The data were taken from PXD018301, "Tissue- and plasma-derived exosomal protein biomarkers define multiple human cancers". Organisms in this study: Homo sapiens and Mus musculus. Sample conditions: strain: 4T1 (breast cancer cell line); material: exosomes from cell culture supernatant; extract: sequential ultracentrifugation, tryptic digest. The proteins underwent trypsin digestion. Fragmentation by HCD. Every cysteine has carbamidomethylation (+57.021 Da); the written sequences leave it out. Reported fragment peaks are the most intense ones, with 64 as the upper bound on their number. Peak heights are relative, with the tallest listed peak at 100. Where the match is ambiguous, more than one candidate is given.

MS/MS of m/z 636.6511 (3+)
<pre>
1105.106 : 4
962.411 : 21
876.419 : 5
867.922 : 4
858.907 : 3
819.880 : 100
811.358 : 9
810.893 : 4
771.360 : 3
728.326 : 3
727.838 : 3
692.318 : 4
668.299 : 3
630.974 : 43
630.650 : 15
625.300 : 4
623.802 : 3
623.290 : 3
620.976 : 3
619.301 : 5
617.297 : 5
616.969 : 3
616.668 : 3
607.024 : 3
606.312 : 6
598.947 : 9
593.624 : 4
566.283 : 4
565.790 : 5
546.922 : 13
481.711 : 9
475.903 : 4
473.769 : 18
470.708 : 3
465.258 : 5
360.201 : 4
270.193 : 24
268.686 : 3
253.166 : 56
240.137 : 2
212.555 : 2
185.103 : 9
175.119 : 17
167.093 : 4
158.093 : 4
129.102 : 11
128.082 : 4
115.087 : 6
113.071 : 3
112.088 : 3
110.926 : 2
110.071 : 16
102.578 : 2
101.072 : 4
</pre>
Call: IRPSAHGARPGSQNCGSR (prob. 0.90)
Calculated mass: 1906.9293 Da | Error: +1.2 ppm | Share of listed intensity explained: 71% | Bond coverage: 7 of 17 | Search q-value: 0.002 | Species: Mus musculus | Observed mass: 1906.931 Da | Order not fixed by the main ion series: I1-R2, H6-G7, A8-R9, P10-S17
Peak annotations:
<pre>
1105.106 : 4 "unknown"
962.411 : 21 "y9+"
876.419 : 5 "unknown"
867.922 : 4 "unknown"
858.907 : 3 "b17-NH3++"
819.880 : 100 "y16++"
811.358 : 9 "unknown"
810.893 : 4 "unknown"
771.360 : 3 "y15++"
728.326 : 3 "unknown"
727.838 : 3 "y14++"
692.318 : 4 "y13++"
668.299 : 3 "unknown"
630.974 : 43 "precursor-NH3+++"
630.650 : 15 "precursor-H2O+++"
625.300 : 4 "unknown"
623.802 : 3 "unknown"
623.290 : 3 "unknown"
620.976 : 3 "unknown"
619.301 : 5 "unknown"
617.297 : 5 "unknown"
616.969 : 3 "unknown"
616.668 : 3 "unknown"
607.024 : 3 "unknown"
606.312 : 6 "unknown"
598.947 : 9 "unknown"
593.624 : 4 "unknown"
566.283 : 4 "unknown"
565.790 : 5 "unknown"
546.922 : 13 "y16+++"
481.711 : 9 "y9++"
475.903 : 4 "unknown"
473.769 : 18 "b9++"
470.708 : 3 "unknown"
465.258 : 5 "b9-NH3++"
360.201 : 4 "b7++"
270.193 : 24 "b2+"
268.686 : 3 "unknown"
253.166 : 56 "b2-NH3+"
240.137 : 2 "unknown"
212.555 : 2 "unknown"
185.103 : 9 "unknown"
175.119 : 17 "y1+"
167.093 : 4 "unknown"
158.093 : 4 "y1-NH3+"
129.102 : 11 "unknown"
128.082 : 4 "unknown"
115.087 : 6 "unknown"
113.071 : 3 "unknown"
112.088 : 3 "R-NH3 immonium"
110.926 : 2 "unknown"
110.071 : 16 "H immonium"
102.578 : 2 "unknown"
101.072 : 4 "Q immonium"
</pre>